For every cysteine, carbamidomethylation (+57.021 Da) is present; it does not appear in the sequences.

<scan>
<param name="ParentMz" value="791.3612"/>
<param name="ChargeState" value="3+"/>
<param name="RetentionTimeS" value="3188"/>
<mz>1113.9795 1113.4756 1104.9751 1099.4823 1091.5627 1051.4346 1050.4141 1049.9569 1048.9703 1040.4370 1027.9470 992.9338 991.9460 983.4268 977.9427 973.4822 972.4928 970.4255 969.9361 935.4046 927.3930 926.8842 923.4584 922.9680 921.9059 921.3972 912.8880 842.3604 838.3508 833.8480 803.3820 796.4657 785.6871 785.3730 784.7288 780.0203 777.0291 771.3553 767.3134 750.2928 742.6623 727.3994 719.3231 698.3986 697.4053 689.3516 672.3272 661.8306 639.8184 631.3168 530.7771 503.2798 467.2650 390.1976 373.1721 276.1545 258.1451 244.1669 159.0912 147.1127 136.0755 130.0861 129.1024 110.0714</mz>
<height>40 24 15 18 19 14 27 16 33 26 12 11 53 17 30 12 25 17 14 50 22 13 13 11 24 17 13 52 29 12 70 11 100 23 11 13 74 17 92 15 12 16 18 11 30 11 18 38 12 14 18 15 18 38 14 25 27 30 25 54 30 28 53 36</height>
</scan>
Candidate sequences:
1) [+43.0058]-RYTMGDAPDFDRSQWLNEK (uncertain)
Precursor neutral mass: 2371.062 Da
Assigned peaks: 129.1024 is y(1)-H2O+, 130.0861 is y(1)-NH3+, 136.0755 is imm Y, 147.1127 is y(1)+, 159.0912 is imm W, 258.1451 is y(2)-H2O+, 276.1545 is y(2)+, 373.1721 is y(3)-NH3+, 390.1976 is y(3)+, 503.2798 is y(4)+, 530.7771 is y(8)++, 661.8306 is y(10)++, 672.3272 is y(5)-NH3+, 689.3516 is y(5)+, 750.2928 is b(6)-NH3+, 767.3134 is b(6)+, 785.3730 is prec-H2O+++, 785.6871 is prec-NH3+++, 803.3820 is y(13)++, 833.8480 is b(14)-NH3++, 838.3508 is b(7)+, 842.3604 is b(14)++, 926.8842 is b(15)-NH3++, 927.3930 is b(15)-NH3++ isotope, 935.4046 is b(8)+, 983.4268 is b(16)-NH3++, 991.9460 is b(16)++, 1040.4370 is b(17)-NH3++, 1048.9703 is b(17)++, 1050.4141 is b(9)+, 1104.9751 is b(18)-NH3++, 1113.4756 is b(18)++, 1113.9795 is b(18)++ isotope

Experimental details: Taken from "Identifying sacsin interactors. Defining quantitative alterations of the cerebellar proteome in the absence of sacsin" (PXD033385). Species listed for the study: Homo sapiens and Mus musculus. The sample: strain: C57BL/6; material: cerebellum; genotype: Sacs knockout; extract: whole tissue lysate (8 M urea); method: Orbitrap Exploris 480. Proteolysis was carried out with trypsin. These are HCD spectra.